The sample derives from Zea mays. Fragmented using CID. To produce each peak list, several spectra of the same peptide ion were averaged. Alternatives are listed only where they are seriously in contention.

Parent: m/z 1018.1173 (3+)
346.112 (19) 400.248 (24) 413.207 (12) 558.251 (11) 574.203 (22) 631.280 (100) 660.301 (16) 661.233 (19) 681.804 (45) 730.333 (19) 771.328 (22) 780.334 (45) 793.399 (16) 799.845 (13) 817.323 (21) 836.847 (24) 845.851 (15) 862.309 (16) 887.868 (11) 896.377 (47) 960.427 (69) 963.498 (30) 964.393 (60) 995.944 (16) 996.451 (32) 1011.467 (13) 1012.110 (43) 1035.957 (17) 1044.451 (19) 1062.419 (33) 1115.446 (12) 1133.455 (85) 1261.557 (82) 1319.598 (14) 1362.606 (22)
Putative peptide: ANC[+57.0215]PMSGGSSLAPLDTMTPTVFDNDYYK
Probability correct: 90%
Not ruled out: none close
Modified residues: carbamidomethylation on C3
Molecular formula: C131H198N32O46S3
Matched intensity: 62%
Cleavages seen: 10 of 27
Annotation:
346.112 (19)(b3) 400.248 (24)(n/a) 413.207 (12)(n/a) 558.251 (11)(int. PLDTM) 574.203 (22)(b5) 631.280 (100)(y10++) 660.301 (16)(n/a) 661.233 (19)(b6) 681.804 (45)(y11++) 730.333 (19)(n/a) 771.328 (22)(n/a) 780.334 (45)(n/a) 793.399 (16)(n/a) 799.845 (13)(n/a) 817.323 (21)(y6) 836.847 (24)(n/a) 845.851 (15)(n/a) 862.309 (16)(b9) 887.868 (11)(n/a) 896.377 (47)(n/a) 960.427 (69)(y16++) 963.498 (30)(n/a) 964.393 (60)(y7) 995.944 (16)(y17++) 996.451 (32)(y17++ iso1) 1011.467 (13)(n/a) 1012.110 (43)(n/a) 1035.957 (17)(n/a) 1044.451 (19)(n/a) 1062.419 (33)(b11) 1115.446 (12)(b12-H2O) 1133.455 (85)(b12) 1261.557 (82)(y10) 1319.598 (14)(n/a) 1362.606 (22)(y11)